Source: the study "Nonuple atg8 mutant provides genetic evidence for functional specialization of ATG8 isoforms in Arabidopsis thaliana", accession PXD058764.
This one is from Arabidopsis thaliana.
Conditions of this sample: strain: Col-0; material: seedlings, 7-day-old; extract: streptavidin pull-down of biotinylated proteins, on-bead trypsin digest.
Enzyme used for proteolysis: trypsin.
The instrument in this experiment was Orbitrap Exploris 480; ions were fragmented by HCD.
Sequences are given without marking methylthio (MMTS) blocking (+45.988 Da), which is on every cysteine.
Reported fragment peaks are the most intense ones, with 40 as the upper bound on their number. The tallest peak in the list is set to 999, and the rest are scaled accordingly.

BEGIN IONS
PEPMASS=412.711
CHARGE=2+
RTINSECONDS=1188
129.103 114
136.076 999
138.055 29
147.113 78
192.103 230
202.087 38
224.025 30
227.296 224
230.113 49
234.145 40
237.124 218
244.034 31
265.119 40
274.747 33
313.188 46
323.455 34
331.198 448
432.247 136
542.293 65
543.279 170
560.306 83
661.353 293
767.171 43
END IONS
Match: YTQTPSK (confident, 99%)
Mods: none; Theoretical neutral mass: 823.4076 Da; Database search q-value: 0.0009; Neutral mass: 823.407 Da; Stretches of unproven order: none
Peak labels: y1 +K 147.113; y2 +S 234.145; y3 +P 331.198; y4 +T 432.247; y5 +Q 560.306; y6 +T 661.353; b2 +YT 265.119; y1-H2O 129.103; y3-H2O 313.188; y5-H2O 542.293; y5-NH3 543.279; a2 237.124; internal-TQ 230.113; immonium Y 136.076